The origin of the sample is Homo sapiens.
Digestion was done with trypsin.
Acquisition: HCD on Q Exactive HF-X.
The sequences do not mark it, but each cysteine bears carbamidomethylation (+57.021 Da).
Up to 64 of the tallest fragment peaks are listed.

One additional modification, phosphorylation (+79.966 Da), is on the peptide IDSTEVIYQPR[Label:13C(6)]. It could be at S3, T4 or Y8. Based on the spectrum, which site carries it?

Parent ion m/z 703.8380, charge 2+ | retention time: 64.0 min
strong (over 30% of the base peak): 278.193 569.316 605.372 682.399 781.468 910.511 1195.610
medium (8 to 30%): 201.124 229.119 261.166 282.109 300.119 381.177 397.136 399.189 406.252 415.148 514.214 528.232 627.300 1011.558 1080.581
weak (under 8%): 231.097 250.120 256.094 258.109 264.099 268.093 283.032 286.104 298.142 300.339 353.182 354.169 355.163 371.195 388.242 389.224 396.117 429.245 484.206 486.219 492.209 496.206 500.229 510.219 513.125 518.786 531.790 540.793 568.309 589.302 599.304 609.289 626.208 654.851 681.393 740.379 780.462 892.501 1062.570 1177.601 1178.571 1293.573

S3 is the modified position, so the peptide reads IDS[Phospho]TEVIYQPR[Label:13C(6)]. Take b3 at 396.117 and y8 at 1011.558: this evidence fits S3 and not T4. S3 fits y4 at 569.316, y5 at 682.399 and y6 at 781.468; the alternative, Y8, fails to.

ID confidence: very high
Assignments:
* 278.193 = y2
* 406.252 = y3
* 569.316 = y4
* 682.399 = y5
* 781.468 = y6
* 910.511 = y7
* 1011.558 = y8
* 229.119 = b2
* 396.117 = b3
* 626.208 = b5
* 261.166 = y2-17
* 388.242 = y3-18
* 389.224 = y3-17
* 892.501 = y7-18
* 1080.581 = y9-98
* 540.793 = y9-98(2+)
* 1195.610 = y10-98
* 298.142 = b3-98
* 399.189 = b4-98
* 528.232 = b5-98
* 627.300 = b6-98
* 740.379 = b7-98
* 201.124 = a2
* 654.851 = p-98(2+)
* 231.097 = int(TE)
* 283.032 = int(DS[Phospho])
* 513.125 = int(DS[Phospho]TE)